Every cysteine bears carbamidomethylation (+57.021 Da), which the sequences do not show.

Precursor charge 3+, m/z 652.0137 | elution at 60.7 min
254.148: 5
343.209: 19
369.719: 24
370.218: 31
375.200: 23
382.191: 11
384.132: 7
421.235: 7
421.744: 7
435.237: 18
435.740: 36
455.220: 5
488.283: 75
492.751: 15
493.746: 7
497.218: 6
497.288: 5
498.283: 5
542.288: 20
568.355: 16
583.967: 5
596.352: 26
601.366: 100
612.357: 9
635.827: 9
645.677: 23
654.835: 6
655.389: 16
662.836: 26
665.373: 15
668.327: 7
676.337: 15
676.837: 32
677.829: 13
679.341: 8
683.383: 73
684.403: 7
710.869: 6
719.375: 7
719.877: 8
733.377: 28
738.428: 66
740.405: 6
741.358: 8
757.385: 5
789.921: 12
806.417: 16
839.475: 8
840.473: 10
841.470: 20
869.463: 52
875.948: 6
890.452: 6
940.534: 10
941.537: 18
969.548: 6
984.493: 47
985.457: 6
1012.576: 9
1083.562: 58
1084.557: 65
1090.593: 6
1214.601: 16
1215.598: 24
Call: SVRPGVSWTDMHLLAER [45%]; alternatively SVRPGVSWTDMHLIAER [45%]
These differ only by I and L, which have the same mass.
Precursor neutral mass: 1953.019 Da
Interpreted peaks (first sequence): b3 (343.209), y6++ (369.719), y3 (375.200), internal MHL (382.191), internal DMH (384.132), b8++ (435.237), y4 (488.283), y8++ (492.751), internal DMHL (497.218), b5 (497.288), a6 (568.355), b6 (596.352), y5 (601.366), a7 (655.389), b7-H2O (665.373), b12-H2O++ (668.327), b7 (683.383), y6 (738.428), a8 (841.470), b8 (869.463), y15-NH3++ (875.948), b16++ (890.452), y8 (984.493)

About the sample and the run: Organism of origin: Adineta vaga. Conditions of this sample: material: whole animal soluble protein extract. enzyme=trypsin. Acquisition instrument: timsTOF Pro.